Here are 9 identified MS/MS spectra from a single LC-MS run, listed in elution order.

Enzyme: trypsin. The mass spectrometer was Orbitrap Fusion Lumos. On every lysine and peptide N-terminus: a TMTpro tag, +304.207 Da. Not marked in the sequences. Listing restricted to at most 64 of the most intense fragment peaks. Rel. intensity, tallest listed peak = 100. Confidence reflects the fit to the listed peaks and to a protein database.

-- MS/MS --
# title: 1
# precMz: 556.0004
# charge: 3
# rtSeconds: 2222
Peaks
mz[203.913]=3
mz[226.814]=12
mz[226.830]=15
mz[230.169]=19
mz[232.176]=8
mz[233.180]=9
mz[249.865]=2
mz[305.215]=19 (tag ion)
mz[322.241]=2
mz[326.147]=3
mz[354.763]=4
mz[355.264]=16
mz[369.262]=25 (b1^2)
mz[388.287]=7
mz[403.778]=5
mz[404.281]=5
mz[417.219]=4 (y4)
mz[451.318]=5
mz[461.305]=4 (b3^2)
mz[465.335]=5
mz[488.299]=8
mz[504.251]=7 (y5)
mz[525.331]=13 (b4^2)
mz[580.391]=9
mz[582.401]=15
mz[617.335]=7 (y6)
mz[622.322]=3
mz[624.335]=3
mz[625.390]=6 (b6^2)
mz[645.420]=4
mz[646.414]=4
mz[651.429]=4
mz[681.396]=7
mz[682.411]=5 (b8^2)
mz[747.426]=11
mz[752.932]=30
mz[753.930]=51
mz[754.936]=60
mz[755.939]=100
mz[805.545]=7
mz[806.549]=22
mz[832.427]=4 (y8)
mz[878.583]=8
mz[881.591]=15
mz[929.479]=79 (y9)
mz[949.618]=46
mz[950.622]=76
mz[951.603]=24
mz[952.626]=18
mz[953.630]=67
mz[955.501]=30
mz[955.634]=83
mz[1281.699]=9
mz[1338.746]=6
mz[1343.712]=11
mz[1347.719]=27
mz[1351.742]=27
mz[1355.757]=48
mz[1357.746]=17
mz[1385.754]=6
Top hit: KPSQLSGGQR [highly likely]
Modified residues: only the fixed ones; Precursor error: -1.5 ppm

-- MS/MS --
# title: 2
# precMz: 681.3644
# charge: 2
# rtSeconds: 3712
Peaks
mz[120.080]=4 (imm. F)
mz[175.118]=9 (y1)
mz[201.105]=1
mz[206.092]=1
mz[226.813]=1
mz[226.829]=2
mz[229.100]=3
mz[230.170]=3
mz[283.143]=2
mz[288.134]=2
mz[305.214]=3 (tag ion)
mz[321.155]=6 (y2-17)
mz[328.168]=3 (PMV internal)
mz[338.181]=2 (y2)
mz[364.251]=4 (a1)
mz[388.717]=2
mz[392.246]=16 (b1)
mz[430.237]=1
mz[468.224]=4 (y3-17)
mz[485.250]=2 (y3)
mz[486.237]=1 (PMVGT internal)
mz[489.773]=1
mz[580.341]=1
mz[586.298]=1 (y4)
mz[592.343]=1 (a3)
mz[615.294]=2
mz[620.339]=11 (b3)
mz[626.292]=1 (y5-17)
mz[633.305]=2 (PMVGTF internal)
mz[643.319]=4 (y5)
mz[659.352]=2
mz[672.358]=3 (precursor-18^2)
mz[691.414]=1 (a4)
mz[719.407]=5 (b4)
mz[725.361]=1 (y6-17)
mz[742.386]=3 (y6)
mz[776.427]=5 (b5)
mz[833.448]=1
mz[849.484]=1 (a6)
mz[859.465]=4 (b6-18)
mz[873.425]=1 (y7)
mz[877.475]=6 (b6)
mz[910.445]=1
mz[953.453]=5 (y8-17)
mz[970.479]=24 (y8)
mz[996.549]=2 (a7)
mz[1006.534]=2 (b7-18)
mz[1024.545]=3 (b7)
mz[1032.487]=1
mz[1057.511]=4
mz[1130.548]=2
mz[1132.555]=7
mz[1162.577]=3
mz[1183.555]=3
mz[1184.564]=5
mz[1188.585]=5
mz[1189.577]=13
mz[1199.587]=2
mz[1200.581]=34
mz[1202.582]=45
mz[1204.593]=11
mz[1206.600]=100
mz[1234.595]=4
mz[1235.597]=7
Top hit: SPMVGTFYR [almost certain]
Modified residues: only the fixed ones; Precursor error: +0.6 ppm

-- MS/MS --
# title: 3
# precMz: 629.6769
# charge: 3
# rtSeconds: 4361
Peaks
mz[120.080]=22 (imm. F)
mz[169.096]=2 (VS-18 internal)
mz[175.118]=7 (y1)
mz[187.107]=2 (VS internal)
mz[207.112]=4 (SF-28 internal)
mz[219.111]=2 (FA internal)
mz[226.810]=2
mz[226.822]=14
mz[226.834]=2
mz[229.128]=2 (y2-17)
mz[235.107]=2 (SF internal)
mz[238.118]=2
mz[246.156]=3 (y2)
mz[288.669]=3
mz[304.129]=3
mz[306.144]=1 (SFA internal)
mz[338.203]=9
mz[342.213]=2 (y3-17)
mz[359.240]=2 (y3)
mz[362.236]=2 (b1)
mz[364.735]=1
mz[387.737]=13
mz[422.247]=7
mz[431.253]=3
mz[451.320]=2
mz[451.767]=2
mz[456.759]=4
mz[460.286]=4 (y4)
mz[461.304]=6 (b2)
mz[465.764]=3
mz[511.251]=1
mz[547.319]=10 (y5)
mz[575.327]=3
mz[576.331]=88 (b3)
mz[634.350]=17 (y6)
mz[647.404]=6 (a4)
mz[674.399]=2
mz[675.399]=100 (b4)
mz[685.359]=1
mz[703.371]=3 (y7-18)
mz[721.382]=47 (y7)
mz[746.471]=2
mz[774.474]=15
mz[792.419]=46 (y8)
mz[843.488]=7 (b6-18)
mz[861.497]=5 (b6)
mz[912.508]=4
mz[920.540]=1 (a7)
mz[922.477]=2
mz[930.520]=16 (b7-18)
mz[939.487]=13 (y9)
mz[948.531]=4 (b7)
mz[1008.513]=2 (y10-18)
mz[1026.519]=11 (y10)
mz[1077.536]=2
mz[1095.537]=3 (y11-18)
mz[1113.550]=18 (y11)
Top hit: GVDVVSSFASSSTLAR [almost certain]
Modified residues: only the fixed ones; Precursor error: +1.0 ppm

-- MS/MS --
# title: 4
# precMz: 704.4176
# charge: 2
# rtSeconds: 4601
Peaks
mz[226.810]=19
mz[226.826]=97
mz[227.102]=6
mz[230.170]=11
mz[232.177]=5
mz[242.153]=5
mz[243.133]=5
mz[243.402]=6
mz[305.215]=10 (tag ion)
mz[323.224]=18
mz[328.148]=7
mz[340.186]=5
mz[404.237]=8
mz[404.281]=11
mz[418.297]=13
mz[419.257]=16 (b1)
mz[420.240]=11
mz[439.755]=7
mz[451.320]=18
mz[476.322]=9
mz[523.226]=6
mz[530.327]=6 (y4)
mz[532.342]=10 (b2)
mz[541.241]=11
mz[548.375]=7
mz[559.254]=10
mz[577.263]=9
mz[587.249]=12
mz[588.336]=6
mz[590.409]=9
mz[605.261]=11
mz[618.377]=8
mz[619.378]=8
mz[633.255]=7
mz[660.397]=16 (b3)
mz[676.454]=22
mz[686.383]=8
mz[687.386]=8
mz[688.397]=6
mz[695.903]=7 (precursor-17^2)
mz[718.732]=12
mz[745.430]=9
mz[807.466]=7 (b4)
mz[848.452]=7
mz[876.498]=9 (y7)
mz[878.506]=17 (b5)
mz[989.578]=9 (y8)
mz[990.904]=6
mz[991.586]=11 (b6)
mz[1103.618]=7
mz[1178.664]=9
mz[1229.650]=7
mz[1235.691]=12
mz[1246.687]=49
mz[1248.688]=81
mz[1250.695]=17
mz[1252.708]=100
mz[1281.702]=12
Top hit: NIQFAILER [highly likely]
Modified residues: only the fixed ones; Precursor error: +0.0 ppm

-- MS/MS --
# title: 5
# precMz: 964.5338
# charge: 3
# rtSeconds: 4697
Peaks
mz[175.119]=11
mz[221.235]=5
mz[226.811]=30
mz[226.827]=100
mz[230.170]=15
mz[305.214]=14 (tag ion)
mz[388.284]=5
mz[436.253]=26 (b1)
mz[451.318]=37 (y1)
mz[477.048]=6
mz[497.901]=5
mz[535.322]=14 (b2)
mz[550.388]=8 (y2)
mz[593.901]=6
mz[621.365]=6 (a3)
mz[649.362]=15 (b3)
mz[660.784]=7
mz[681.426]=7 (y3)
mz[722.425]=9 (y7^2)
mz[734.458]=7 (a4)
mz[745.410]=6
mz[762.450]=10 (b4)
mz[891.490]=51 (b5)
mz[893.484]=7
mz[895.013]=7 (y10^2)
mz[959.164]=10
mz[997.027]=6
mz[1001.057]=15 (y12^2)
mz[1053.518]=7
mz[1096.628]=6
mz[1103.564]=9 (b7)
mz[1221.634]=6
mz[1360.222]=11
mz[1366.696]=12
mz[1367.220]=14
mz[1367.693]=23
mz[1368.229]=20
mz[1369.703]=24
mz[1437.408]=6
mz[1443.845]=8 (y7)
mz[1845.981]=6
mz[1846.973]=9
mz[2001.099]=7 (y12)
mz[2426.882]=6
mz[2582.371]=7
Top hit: MVNLEPDMTISKNEMVK [almost certain]
Modified residues: only the fixed ones; Precursor error: +0.3 ppm

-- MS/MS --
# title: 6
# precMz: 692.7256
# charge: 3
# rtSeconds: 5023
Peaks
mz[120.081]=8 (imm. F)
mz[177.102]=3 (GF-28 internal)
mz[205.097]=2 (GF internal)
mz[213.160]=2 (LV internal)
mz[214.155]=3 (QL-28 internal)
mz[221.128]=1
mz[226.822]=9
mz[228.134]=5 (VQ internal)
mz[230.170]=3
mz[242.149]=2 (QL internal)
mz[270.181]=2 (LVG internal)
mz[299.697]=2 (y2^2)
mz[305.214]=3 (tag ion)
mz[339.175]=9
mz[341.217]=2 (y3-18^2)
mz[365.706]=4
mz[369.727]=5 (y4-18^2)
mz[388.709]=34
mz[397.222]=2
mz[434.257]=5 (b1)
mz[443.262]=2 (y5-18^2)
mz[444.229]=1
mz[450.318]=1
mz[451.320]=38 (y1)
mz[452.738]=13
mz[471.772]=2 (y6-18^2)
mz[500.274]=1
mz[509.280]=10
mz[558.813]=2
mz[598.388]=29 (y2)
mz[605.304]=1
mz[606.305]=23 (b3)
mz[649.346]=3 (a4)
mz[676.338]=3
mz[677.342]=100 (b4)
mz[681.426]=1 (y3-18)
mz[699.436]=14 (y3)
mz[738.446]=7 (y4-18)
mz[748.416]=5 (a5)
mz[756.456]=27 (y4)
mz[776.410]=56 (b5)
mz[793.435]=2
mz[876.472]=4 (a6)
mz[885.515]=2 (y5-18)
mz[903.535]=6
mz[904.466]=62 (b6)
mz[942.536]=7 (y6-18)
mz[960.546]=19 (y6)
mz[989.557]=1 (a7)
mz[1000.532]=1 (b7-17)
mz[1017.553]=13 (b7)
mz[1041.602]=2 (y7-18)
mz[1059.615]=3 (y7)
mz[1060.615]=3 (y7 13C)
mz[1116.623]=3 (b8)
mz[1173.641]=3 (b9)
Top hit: EGDAVQLVGFGTFK [almost certain]
Modified residues: only the fixed ones; Precursor error: +0.1 ppm

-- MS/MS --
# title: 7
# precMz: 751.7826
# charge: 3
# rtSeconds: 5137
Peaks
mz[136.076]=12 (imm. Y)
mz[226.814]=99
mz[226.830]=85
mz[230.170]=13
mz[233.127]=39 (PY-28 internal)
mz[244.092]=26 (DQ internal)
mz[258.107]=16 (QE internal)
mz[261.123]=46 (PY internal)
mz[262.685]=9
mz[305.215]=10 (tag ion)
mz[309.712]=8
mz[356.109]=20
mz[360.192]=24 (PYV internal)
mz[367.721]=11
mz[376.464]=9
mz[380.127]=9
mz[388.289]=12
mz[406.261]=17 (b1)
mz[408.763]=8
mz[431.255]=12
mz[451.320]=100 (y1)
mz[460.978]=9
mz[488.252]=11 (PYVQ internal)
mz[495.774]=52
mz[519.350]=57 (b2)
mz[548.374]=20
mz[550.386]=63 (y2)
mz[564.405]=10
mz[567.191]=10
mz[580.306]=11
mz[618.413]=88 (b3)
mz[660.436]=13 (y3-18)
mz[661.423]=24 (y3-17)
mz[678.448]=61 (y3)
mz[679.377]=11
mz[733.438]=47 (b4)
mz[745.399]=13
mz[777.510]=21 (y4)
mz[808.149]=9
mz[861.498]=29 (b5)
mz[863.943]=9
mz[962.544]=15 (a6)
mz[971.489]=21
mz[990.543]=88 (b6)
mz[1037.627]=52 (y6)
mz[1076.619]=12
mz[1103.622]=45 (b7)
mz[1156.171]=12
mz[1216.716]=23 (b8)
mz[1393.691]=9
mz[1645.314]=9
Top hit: TIVDQELLPYVQVK [almost certain]
Modified residues: only the fixed ones; Precursor error: -0.8 ppm

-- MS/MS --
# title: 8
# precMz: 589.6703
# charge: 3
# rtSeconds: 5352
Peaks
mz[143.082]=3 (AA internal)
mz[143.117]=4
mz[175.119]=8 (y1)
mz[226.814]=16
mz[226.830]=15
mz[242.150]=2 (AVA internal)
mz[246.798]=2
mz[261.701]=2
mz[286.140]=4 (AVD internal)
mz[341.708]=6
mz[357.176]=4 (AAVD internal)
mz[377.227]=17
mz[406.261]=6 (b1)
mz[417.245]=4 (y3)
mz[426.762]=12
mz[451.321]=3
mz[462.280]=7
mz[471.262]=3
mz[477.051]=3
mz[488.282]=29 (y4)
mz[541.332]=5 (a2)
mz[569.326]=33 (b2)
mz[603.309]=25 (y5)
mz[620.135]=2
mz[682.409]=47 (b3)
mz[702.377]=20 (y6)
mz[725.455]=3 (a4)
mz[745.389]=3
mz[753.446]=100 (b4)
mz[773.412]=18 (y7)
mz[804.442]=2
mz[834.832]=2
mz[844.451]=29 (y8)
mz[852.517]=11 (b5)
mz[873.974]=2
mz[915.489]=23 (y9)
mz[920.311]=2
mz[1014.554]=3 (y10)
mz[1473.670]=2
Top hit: TYLAVAAAVDALER [almost certain]
Modified residues: only the fixed ones; Precursor error: -0.5 ppm

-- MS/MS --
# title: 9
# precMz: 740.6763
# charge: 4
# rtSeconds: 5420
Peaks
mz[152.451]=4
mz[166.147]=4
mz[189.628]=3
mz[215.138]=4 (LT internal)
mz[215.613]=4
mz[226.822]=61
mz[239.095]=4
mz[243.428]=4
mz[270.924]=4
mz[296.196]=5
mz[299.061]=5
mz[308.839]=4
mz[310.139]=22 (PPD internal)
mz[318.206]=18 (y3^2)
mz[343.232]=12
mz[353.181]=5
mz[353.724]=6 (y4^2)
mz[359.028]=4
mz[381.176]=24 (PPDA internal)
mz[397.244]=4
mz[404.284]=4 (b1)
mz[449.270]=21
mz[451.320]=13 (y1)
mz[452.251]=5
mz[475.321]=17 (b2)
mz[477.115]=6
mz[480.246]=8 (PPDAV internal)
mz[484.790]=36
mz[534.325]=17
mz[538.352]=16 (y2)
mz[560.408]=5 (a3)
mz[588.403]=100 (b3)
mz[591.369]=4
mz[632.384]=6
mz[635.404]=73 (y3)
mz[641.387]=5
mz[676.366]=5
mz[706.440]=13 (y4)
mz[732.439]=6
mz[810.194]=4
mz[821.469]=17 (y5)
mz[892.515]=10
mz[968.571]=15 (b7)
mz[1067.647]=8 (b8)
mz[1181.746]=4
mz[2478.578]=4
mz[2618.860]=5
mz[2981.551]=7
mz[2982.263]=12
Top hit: VALPPDAVLTVTLSDASLADAPSK [highly likely]
Modified residues: only the fixed ones; Precursor error: -0.5 ppm